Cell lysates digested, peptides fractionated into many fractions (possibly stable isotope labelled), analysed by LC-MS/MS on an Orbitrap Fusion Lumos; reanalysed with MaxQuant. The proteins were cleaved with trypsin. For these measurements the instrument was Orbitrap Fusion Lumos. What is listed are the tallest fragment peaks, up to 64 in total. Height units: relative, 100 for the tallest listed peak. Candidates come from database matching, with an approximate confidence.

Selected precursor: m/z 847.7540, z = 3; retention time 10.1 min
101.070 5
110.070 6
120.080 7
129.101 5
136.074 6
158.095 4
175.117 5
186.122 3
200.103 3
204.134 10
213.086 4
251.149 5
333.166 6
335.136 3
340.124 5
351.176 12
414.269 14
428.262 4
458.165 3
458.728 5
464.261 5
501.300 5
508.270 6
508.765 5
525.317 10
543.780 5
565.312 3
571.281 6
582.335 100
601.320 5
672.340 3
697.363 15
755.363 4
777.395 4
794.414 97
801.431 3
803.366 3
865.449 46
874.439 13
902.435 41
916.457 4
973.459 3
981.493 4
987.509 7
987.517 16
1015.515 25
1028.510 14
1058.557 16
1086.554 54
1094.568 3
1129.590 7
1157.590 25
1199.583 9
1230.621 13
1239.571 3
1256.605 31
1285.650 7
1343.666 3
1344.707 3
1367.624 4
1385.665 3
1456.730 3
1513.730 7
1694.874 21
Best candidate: VADREPSFLAAQGNGYAPDGPPGVR (confidence 99%)
Mods: none | Calculated mass: 2540.2408 Da | Error: -0.2 ppm | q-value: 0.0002 | Measured neutral mass: 2540.240 Da
Peak identities:
y1+: 175.117
y4+: 428.262
y5+: 525.317
y6+: 582.335
y7+: 697.363
y8+: 794.414
y9+: 865.449
y10+: 1028.510
y12+: 1199.583
y13+: 1256.605
b5+: 571.281
b7+: 755.363
b8+: 902.435
b9+: 1015.515
b9++: 508.270
b10+: 1086.554
b10++: 543.780
b11+: 1157.590
b12+: 1285.650
b14+: 1456.730
b15+: 1513.730
b17++: 874.439
y1-NH3+: 158.095
y6-NH3+: 565.312
y8-NH3+: 777.395
y13-NH3+: 1239.571
y14-NH3+: 1367.624
a9+: 987.517
a10+: 1058.557
a11+: 1129.590
internal AQ: 200.103
internal PD: 213.086
internal NGY: 335.136
imm. Q: 101.070
imm. F: 120.080
imm. Y: 136.074